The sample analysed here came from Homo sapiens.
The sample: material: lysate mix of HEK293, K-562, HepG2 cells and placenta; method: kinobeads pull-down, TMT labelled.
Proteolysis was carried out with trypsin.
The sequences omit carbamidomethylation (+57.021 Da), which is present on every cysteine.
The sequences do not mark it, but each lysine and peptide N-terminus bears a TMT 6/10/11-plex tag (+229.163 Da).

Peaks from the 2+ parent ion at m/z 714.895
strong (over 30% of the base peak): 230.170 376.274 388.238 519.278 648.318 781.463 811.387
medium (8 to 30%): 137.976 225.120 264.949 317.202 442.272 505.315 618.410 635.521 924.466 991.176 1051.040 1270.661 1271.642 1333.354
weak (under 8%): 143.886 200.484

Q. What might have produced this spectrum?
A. SAMEYLEK 0.99

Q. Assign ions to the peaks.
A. y1 = 376.27; y2 = 505.32; y4 = 781.46; b1 = 317.20; b2 = 388.24; b3 = 519.28; b4 = 648.32; b5 = 811.39; b6 = 924.47; intact tag = 230.17

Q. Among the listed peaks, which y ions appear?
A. y1, y2 and y4.